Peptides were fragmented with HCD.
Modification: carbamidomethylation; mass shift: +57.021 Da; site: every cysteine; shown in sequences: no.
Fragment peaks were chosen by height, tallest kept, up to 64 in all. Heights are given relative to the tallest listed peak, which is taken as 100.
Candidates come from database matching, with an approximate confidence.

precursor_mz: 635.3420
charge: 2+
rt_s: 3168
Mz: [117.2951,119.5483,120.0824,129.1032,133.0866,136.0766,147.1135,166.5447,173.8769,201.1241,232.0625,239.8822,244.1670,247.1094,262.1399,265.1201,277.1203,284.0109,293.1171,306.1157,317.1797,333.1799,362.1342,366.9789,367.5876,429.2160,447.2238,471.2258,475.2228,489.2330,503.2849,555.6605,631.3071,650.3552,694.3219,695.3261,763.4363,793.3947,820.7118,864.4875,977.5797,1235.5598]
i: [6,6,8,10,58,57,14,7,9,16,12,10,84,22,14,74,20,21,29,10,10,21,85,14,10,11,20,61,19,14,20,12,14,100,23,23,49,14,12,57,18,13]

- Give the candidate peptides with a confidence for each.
  EYLTLFGIADK
Certainty: secure, 99%

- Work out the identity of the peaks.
  147.1135 (y1), 262.1399 (y2), 333.1799 (y3), 503.2849 (y5), 650.3552 (y6), 763.4363 (y7), 864.4875 (y8), 977.5797 (y9), 293.1171 (b2), 129.1032 (y1-H2O), 489.2330 (b4-H2O), 265.1201 (a2), 120.0824 (immonium F), 136.0766 (immonium Y)

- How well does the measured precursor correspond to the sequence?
  The calculated value is m/z 635.3399, and the resulting error is +3.3 ppm.

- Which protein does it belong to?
  Histidine--tRNA ligase, mitochondrial (HARS2, P49590), residues 308 to 318.

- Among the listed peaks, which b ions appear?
  b2.